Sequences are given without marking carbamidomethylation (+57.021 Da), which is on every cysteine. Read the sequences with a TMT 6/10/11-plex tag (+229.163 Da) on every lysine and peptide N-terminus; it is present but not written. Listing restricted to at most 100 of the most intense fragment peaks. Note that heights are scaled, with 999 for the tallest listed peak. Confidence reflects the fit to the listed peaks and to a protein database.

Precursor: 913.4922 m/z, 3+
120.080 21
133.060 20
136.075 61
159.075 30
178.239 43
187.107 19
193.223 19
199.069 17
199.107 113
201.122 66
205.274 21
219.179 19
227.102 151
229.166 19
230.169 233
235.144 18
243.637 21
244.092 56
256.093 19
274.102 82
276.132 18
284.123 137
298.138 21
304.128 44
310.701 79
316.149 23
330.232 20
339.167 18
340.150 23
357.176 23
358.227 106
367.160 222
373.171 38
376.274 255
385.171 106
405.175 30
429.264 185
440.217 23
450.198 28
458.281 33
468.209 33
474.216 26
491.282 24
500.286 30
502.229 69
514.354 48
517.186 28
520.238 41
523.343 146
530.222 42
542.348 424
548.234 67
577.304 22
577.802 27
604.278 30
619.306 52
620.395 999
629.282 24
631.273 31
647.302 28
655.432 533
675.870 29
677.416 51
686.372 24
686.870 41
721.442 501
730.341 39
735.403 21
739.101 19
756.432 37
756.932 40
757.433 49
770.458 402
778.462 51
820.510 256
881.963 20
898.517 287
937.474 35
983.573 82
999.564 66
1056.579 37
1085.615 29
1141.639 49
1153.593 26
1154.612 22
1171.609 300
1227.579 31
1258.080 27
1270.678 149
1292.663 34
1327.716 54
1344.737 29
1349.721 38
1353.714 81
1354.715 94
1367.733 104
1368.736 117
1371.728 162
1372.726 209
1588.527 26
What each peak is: 376.274 -> y1 +K, 523.343 -> y2 +F, 620.395 -> y3 +P, 310.701 -> y3^2, 721.442 -> y4 +T, 820.510 -> y5 +V, 983.573 -> y6 +Y, 1141.639 -> y8 +GT, 1367.733 -> y10 +PE, 358.227 -> b1 +Q, 429.264 -> b2 +A, 542.348 -> b3 +L, 655.432 -> b4 +L, 770.458 -> b5 +N(deam), 898.517 -> b6 +Q, 999.564 -> b7 +T, 1056.579 -> b8 +G, 1171.609 -> b9 +D, 1270.678 -> b10 +V, 1371.728 -> b11 +T, 1349.721 -> y10-H2O, 1153.593 -> b9-H2O, 1353.714 -> b11-H2O, 330.232 -> a1, 514.354 -> a3, 159.075 -> TG internal, 199.107 -> TP internal, 201.122 -> VT internal, 227.102 -> PE internal, 244.092 -> N(deam)Q internal, 256.093 -> TGD-H2O internal, 274.102 -> TGD internal, 284.123 -> PEG internal, 298.138 -> DVT-H2O internal, 316.149 -> DVT internal, 357.176 -> LN(deam)Q internal, 373.171 -> TGDV internal, 385.171 -> TPEG internal, 548.234 -> PEGTY internal, 647.302 -> PEGTYV internal, 120.080 -> immonium F, 136.075 -> immonium Y, 230.169 -> cleaved tag, 1354.715 -> b11-H2O iso1, 1368.736 -> y10 iso1, 1372.726 -> b11 iso1
Peptide call: QALLN(deam)QTGDVTPEGTYVTPFK [99%]
Theoretical neutral mass: 2737.4580 Da
Precursor error: -1.2 ppm
Matched intensity: 79%
Backbone bonds with an ion: 18 of 20
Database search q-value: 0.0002
Protein match: Acyl-coenzyme A oxidase (ACOX3, A0ABI7Z2U2)
Position in protein: 271-291
Taxon: Felis catus
Residues the ladder does not order: P12-E13, G14-T15

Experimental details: The sample analysed here came from Felis catus. Sample conditions: material: kidney cortex. Proteolytic enzyme: trypsin. Note that the instrument was Orbitrap Fusion Lumos.